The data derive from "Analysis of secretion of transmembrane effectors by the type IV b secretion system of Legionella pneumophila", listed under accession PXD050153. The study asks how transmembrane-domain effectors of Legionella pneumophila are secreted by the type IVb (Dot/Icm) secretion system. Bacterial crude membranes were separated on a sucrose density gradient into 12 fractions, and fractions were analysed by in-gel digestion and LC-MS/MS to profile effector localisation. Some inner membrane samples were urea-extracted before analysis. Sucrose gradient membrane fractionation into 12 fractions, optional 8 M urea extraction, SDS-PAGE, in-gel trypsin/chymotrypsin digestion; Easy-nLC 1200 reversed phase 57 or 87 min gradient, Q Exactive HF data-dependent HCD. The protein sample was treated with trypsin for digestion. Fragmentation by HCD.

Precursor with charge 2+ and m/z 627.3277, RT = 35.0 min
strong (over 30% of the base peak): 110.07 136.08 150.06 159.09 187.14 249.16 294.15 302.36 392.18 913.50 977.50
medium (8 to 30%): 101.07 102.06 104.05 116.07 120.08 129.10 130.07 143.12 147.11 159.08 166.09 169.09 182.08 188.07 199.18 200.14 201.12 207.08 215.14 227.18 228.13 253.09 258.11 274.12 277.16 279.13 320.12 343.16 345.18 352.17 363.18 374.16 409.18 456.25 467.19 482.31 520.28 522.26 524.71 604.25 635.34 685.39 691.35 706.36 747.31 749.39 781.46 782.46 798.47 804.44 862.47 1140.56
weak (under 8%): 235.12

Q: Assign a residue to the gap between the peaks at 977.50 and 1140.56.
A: Here the gap is 163.06, a match for tyrosine (Y) with its residue mass of 163.06.

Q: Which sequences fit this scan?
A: LYDLNLIDM(+15.99)K [99%]

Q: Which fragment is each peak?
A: {"imm. Y": 136.08, "a2": 249.16, "b3": 392.18, "y8": 977.50, "y8-64": 913.50, "y2": 294.15, "y3": 409.18, "y1-18": 129.10, "b2": 277.16, "y4": 522.26, "y6": 749.39, "internal-DLN": 343.16, "internal-DLNL": 456.25, "y1": 147.11, "y5": 635.34, "imm. M": 104.05, "y6-64": 685.39, "y7": 862.47, "y7-64": 798.47, "y3-64": 345.18, "y9": 1140.56}

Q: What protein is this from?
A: Ubiquinone biosynthesis O-methyltransferase (ubiG, Q5ZUU3), residues 195 to 204.